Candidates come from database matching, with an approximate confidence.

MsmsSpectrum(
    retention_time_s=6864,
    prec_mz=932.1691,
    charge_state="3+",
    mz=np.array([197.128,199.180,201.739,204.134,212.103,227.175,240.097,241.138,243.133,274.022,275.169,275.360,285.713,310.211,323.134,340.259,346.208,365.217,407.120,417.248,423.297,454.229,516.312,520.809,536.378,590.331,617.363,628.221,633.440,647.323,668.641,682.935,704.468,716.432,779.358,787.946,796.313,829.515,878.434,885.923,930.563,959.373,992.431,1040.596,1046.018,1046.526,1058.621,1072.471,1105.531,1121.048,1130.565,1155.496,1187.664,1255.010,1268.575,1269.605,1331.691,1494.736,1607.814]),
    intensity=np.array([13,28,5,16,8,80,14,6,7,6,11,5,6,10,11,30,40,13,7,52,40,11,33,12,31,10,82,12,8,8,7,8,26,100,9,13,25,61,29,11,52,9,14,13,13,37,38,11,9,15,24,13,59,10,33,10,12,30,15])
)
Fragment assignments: {"716.432": "y(8)", "617.363": "y(7)", "227.175": "b(2)", "829.515": "y(9)", "1187.664": "y(12)", "930.563": "y(10)", "417.248": "y(5)", "423.297": "internal LIPV", "346.208": "y(4)", "1058.621": "y(11)", "516.312": "y(6)", "536.378": "b(5)", "1494.736": "b(15)", "340.259": "b(3)", "199.180": "a(2)", "704.468": "b(7)", "204.134": "y(2)", "1607.814": "b(16)", "1121.048": "y(23)-H2O++", "197.128": "internal PV", "365.217": "internal PVPA", "1046.018": "y(21)++", "1040.596": "y(11)-H2O", "520.809": "y(11)-H2O++", "1331.691": "b(14)", "275.169": "y(3)", "310.211": "internal IPV", "633.440": "b(6)", "243.133": "internal IE"}
Hits:
#1 ILIPVPAPAGGDDDYIEQTLVTVAAAGK, high, 99%
Chemical formula: C126H204N30O41
Cleavages seen: 18 of 27
Protein match: Transcriptional repressor protein YY1 (YY1, P25490)

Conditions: Derived from Homo sapiens. Fragmented by HCD.